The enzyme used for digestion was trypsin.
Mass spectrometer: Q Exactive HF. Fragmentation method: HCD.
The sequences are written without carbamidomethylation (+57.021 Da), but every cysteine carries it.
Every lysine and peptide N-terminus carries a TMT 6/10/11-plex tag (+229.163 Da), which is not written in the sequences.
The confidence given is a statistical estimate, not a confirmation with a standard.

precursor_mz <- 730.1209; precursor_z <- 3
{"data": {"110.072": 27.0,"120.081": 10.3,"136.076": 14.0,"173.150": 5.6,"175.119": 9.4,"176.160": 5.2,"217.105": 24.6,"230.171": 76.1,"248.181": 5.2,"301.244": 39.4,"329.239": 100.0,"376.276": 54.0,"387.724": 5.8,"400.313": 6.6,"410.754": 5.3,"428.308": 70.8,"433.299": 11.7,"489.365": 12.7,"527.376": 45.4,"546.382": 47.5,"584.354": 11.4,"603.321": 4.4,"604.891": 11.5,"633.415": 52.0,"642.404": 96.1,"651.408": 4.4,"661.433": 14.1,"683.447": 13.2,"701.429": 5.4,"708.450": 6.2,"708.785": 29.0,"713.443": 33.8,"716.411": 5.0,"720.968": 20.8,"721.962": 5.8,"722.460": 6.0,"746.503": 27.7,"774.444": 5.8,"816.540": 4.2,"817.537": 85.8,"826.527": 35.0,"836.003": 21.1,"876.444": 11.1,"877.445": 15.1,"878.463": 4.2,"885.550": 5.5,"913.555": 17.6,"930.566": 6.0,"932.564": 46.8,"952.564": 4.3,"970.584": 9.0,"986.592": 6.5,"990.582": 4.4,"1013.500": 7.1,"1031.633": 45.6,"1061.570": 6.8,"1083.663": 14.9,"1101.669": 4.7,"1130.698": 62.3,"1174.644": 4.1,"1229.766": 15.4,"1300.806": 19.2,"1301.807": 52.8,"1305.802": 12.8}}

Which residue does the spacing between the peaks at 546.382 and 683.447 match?
A residue mass of 137.059, that of histidine (H), matches the observed gap of 137.065.

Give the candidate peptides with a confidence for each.
LLGNM[+15.9949]IVIVLGHHLGK (0.99)

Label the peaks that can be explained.
ion	m/z
y1+	376.28
y2+	433.30
y3+	546.38
y4+	683.45
y5++	410.75
y10+	1301.81
y10++	651.41
b5+	774.44
b7+	986.59
p-CH4SO+++	708.79
H immonium	110.07
intact tag	230.17
Apparently also in the isolation window: VVVDALSGLK (2+), giving b2+ 428.31, b3+ 527.38, y4+ 633.42, b4+ 642.40, b5+ 713.44, y5+ 746.50, y6+ 817.54, b6+ 826.53, b7+ 913.56, y7+ 932.56, b8+ 970.58, y8+ 1031.63, b9+ 1083.66, y9+ 1130.70